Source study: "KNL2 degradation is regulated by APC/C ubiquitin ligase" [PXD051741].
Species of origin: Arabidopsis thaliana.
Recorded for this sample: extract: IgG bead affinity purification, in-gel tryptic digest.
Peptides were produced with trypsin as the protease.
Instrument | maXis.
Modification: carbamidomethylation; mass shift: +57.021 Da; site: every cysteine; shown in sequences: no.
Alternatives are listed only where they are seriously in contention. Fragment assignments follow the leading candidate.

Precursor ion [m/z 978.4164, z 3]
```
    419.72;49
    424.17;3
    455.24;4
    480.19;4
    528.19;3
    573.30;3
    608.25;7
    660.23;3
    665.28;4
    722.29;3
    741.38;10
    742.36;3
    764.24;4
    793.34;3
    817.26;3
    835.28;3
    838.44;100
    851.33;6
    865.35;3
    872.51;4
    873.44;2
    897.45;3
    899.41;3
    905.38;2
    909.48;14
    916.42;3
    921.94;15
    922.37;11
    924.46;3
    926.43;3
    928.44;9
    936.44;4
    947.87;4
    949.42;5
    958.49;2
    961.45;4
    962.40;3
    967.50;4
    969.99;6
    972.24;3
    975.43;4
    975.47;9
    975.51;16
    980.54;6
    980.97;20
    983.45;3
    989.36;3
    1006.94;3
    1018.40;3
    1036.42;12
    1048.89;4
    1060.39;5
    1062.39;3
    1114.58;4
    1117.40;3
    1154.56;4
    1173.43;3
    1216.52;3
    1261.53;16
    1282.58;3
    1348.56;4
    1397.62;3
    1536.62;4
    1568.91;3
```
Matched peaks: y7+ 573.30, y9+ +PA 741.38, y10+ +P 838.44, y10++ 419.72, y11+ +A 909.48, y11++ 455.24, y14+ +EDE 1282.58, y15+ +D 1397.62, y17++ +GM 793.34, y21++ 949.42, b4+ 480.19, b6+ +GA 608.25, b7+ +G 665.28, b8+ +G 722.29, b9+ +E 851.33, b10+ +A 922.37, b12+ +GG 1036.42, b15+ +PGA 1261.53, b16+ +S 1348.56, b18+ +GM 1536.62, b12-H2O+ 1018.40
Sequences that fit:
* MYQGGAGGEAGGPGASGMDEDEAPPASGGAGPK | good
Modified residues: none
Intensity explained: 58%
Protein: Heat shock 70 kDa protein 2 (HSP70-2, P22954)
Location: 616-648
Organism: Arabidopsis thaliana
Precursor neutral mass: 2932.227 Da
Residues the ladder does not order: M1-G4, G5-A6, P13-A15, G17-M18, E20-E22, P25-A26, S27-K33